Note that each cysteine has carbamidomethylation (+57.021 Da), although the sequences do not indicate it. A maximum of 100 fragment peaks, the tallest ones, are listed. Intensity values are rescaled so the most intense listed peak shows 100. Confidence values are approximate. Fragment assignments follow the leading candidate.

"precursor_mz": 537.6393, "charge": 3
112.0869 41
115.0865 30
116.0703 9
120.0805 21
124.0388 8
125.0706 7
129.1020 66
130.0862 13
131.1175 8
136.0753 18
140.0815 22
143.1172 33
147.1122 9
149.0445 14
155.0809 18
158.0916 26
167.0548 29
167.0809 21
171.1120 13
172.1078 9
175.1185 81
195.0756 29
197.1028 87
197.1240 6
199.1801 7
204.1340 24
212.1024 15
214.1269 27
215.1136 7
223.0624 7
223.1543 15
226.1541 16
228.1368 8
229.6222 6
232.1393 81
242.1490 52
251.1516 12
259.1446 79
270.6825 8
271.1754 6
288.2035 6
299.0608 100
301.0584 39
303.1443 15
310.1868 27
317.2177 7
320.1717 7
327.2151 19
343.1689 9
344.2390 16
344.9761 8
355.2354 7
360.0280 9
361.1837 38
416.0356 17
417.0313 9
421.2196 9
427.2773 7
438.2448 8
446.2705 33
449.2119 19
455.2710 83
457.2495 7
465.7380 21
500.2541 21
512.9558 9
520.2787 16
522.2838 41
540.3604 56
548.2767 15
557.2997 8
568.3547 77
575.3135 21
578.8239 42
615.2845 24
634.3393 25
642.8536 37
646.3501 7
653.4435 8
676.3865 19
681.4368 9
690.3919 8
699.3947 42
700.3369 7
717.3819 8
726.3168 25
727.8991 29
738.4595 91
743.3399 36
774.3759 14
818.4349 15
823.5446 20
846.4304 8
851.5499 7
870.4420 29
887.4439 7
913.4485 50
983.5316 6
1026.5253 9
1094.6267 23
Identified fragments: y1 +R = 175.1185 | y2 +G = 232.1393 | y3 +E = 361.1837 | y4++ +R = 259.1446 | y8++ = 465.7380 | y9++ +I = 522.2838 | y10++ +I = 578.8239 | y11++ +Q = 642.8536 | y12++ +L = 699.3947 | b2 +GR = 214.1269 | b3 +L = 327.2151 | b4 +Q = 455.2710 | b4++ = 228.1368 | b5 +I = 568.3547 | b6 +I = 681.4368 | b7 +G = 738.4595 | b8 +I = 851.5499 | b10 +QD = 1094.6267 | b12++ +RE = 690.3919 | y1-NH3 = 158.0916 | y2-NH3 = 215.1136 | y3-H2O = 343.1689 | y4-NH3 = 500.2541 | y5-NH3 = 615.2845 | y6-NH3 = 743.3399 | y8-NH3 = 913.4485 | y9-NH3 = 1026.5253 | y11-NH3++ = 634.3393 | b2-NH3 = 197.1028 | b3-NH3 = 310.1868 | b4-NH3 = 438.2448 | a4 = 427.2773 | a5 = 540.3604 | a6 = 653.4435 | a8 = 823.5446 | int IG-CO = 143.1172 | int IG = 171.1120 | int LQ = 242.1490 | int LQI = 355.2354 | Imm-R-NH3 = 112.0869
Call: GRLQIIGIQDREGR, confident, 99%
Precursor error: -3.2 ppm

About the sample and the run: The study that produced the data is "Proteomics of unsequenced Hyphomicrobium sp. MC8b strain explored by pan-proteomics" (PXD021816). Biological source: Hyphomicrobium sp. MC8b. Conditions of this sample: strain: MC8b; material: cells; medium: mineral minimal medium; time: exponential phase; genome: PRJEB40967. Digestion: trypsin. These spectra were measured on Q Exactive HF.